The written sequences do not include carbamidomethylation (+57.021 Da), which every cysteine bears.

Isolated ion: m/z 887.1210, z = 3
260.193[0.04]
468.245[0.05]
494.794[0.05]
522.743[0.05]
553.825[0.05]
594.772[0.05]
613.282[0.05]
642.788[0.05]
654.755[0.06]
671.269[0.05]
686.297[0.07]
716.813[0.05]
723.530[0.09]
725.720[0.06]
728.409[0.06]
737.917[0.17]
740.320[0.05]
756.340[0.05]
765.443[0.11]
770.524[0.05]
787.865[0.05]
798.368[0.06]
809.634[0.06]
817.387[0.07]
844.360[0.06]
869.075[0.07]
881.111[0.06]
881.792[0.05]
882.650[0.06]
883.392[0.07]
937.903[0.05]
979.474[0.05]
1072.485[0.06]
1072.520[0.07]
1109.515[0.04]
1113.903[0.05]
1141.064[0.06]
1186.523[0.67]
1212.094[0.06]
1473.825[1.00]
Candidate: (-17.03)-QPDSHPIQWNPPSSVQITQYILK
Estimated probability: 0.60
Peak identities: 260.19 (y(2)), 468.25 (int. PPSSV), 494.79 (y(8)-H2O 2+), 728.41 (y(13)-H2O 2+), 765.44 (y(6)), 881.11 (prec-H2O 3+), 1072.49 (b(9)), 1186.52 (b(10)), 1473.83 (y(13))

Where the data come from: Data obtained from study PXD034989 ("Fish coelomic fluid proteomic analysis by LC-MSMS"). Digestion of the proteins employed trypsin. Which instrument? timsTOF Pro.